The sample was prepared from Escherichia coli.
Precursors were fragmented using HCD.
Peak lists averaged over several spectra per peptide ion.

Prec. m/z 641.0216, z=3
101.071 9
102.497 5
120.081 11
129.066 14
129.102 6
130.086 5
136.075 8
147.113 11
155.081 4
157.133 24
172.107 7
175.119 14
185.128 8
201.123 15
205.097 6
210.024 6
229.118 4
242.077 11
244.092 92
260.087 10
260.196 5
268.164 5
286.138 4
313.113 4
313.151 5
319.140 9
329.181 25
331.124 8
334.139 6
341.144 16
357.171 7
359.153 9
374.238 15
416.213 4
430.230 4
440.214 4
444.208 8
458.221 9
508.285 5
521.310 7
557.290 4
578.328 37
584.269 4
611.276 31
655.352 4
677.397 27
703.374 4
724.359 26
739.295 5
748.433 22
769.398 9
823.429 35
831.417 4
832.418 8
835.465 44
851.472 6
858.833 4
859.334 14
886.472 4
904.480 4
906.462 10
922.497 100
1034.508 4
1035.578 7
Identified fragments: 147.113 y1+ | 260.196 y2+ | 374.238 y3+ | 521.310 y4+ | 578.328 y5+ | 677.397 y6+ | 748.433 y7+ | 835.465 y8+ | 922.497 y9+ | 1035.578 y10+ | 886.472 b9+ | 129.102 y1-H2O+ | 130.086 y1-NH3+ | 904.480 y9-H2O+ | 244.092 int AGD | 286.138 int GDL | 319.140 int GFN | 357.171 int AGDL | 120.081 F immonium
Top candidate: SSRLAKAGDLSSAVGFNIK
Posterior probability: 0.99
Modifications: none
Formula: C83H141N25O27
Bonds covered: 10 of 18
Residues the ladder does not order: S1-D9